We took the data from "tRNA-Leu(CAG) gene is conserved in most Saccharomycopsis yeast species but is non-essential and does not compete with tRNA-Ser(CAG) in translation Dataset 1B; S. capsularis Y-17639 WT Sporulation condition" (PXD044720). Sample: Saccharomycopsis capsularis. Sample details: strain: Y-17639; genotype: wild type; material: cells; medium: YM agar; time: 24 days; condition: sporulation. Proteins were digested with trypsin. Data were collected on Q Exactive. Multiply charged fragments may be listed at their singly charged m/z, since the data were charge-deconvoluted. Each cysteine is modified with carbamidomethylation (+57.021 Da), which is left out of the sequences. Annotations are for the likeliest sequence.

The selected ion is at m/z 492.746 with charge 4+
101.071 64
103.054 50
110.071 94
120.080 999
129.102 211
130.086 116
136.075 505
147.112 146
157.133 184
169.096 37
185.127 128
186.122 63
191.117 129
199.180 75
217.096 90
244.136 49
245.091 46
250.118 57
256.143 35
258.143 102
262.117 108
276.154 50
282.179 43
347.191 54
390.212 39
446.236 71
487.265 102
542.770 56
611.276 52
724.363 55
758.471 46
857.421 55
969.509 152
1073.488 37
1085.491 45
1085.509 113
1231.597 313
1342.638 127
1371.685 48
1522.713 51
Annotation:
147.112: y1
276.154: y2
347.191: y3
969.509: y8
542.770: y9(2+)
1231.597: y10
1522.713: y12
185.127: b2
446.236: b4
129.102: y1-H2O
130.086: y1-NH3
258.143: y2-H2O
1342.638: y11-NH3
157.133: a2
262.117: int. FN
101.071: imm(Q)
110.071: imm(H)
120.080: imm(F)
136.075: imm(Y)
Rank 1: LAFNYQFDSIREHAEK
Chance of being right: 0.99
Chemical formula: C89H130N24O27
Calculated mass: 1966.9537 Da
Bond coverage: 8 of 15
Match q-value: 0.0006
Measured neutral mass: 1966.955 Da